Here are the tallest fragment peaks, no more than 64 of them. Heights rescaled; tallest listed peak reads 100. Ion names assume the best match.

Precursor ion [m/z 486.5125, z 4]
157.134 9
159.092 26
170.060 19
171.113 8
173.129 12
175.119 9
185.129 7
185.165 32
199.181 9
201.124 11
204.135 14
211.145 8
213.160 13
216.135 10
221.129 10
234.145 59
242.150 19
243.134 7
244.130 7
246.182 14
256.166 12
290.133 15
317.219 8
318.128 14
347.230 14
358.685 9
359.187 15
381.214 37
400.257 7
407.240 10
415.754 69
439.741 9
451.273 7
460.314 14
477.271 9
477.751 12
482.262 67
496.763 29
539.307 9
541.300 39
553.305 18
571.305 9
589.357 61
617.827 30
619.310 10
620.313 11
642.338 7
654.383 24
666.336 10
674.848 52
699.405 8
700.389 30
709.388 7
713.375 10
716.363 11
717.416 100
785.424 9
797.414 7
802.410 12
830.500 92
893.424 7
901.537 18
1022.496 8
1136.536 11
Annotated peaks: y(4) (482.262), y(2) (234.145), b(12)²⁺ (674.848), y(3) (381.214), a(2) (185.165), b(11)²⁺ (617.827), b(9)²⁺ (496.763), b(10)²⁺ (553.305), b(2) (213.160), y(2)-H2O (216.135), b(12)-NH3²⁺ (666.336), b(5) (571.305), b(8)²⁺ (439.741), y(6) (709.388)
Interpretation: VIDKN[+0.9840]GIHNLENITFSK
Confidence: highly likely, 95%
Calculated mass: 1942.0160 Da
Error: +2.5 ppm
Matched intensity: 30%
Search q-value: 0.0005
Precursor neutral mass: 1942.021 Da
Stretches of unproven order: V1-I2, D3-N5, G6-H8, S16-K17

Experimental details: Sample: Cricetulus griseus. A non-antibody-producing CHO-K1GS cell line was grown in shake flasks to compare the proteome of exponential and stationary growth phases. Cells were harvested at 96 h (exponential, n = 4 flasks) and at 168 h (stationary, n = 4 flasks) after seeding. Recorded for this sample: strain: CHO-K1GS (non-antibody producing); material: cell pellet; medium: CD FortiCHO with 4 mM L-glutamine; treatment: cycloheximide before harvest; dose: 100 µg/ml for 5 min; time: 96 h (exponential phase). Proteins were proteolysed with trypsin. Which instrument and fragmentation? Orbitrap Eclipse and HCD.